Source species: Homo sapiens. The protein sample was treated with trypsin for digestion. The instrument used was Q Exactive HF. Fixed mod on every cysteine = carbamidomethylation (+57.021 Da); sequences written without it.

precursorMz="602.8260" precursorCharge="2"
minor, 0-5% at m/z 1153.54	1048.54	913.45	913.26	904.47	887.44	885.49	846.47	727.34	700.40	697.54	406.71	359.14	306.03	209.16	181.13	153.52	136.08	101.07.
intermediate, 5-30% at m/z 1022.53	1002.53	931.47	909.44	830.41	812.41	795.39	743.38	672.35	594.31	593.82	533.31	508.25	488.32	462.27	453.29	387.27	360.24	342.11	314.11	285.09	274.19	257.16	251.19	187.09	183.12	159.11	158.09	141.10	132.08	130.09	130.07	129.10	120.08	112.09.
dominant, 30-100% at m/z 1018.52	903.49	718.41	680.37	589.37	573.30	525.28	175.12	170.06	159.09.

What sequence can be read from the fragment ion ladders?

The uncharged mass of the precursor at m/z 602.8260 (2+) is 1203.637 Da.

Beginning at water plus a proton (19.018), read the y ions from the C-terminus:
y1 175.12: +156.10 = R
y2 274.19: +99.07 = V
y4 462.27: +188.08 = a gap consistent with G + M, or S + T
y5 533.31: +71.04 = A
y6 680.37: +147.06 = F
y7 795.39: +115.02 = D
y8 909.44: +114.05 = N
y9 1022.53: +113.09 = L/I
Gap between the last y ion and the whole peptide (MH+): 182.11 = R with the terminal +26.02

b ladder, read from the N-terminal end, beginning with a proton (1.007):
b1 183.12: +182.11 = R with the terminal +26.02
b 525.28: +342.16 = a gap, not read here
b 672.35: +147.07 = F
b 743.38: +71.03 = A
b 830.41: +87.03 = S
b 931.47: +101.06 = T
Delta (MH+ - H2O - last b): 255.16 = a gap consistent with R + V

Record: peptide (+26)-RLNDFASTVR, matched; mass 1203.636 Da, calculated. The ladders do not distinguish L from I.

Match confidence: 90%
Interpreted peaks: 112.09 (R-NH3 immonium); 120.08 (F immonium); 158.09 (y1-NH3); 175.12 (y1); 183.12 (b1); 257.16 (y2-NH3); 274.19 (y2); 406.71 (b7-H2O^2); 462.27 (y4); 508.25 (b4-NH3); 525.28 (b4); 533.31 (y5); 593.82 (precursor-H2O^2); 594.31 (precursor-NH3^2); 672.35 (b5); 680.37 (y6); 743.38 (b6); 795.39 (y7); 812.41 (b7-H2O); 830.41 (b7); 909.44 (y8); 913.45 (b8-H2O); 931.47 (b8); 1022.53 (y9)